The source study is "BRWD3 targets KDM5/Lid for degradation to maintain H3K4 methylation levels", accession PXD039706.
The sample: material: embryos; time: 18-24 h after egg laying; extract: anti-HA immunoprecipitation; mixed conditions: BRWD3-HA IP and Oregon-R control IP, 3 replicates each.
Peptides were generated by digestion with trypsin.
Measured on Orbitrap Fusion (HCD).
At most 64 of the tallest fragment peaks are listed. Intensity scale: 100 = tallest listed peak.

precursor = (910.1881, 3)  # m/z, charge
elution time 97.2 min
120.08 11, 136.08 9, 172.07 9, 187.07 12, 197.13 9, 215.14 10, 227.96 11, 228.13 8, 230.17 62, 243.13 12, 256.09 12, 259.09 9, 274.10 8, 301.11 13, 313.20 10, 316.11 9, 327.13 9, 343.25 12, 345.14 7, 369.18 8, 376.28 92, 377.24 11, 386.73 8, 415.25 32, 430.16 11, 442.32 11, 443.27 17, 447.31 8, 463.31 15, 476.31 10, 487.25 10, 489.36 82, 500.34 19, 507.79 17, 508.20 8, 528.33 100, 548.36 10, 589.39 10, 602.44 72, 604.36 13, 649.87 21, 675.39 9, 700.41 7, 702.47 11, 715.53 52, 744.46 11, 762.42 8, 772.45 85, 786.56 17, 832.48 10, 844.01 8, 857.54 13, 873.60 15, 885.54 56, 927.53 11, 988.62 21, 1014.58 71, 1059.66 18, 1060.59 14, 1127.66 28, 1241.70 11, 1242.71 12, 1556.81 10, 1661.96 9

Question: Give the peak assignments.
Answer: y1 at 376.28 | y2 at 489.36 | y3 at 602.44 | y4 at 715.53 | y5 at 786.56 | y6 at 873.60 | y7 at 988.62 | y8 at 1059.66 | b2 at 415.25 | b3 at 528.33 | b5 at 772.45 | b6 at 885.54 | b7 at 1014.58 | b8 at 1127.66 | b9 at 1241.70 | b12 at 1556.81 | a3 at 500.34 | a5 at 744.46 | a6 at 857.54 | int NG at 172.07 | int GE at 187.07 | int IE-CO at 215.14 | int LN at 228.13 | int IE at 243.13 | int ADS-H2O at 256.09 | int EE at 259.09 | int ADS at 274.10 | int NGE at 301.11 | int GEE at 316.11 | int ADSA at 345.14 | int NGEE at 430.16 | int PFIE at 487.25 | imm(F) at 120.08 | tag ion at 230.17 | b9 13C at 1242.71

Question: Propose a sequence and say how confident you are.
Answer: [+229.1629]-GQLPFIELNGEEIADSAIIIK[+229.1629], probability 0.99

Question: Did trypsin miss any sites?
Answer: There are none.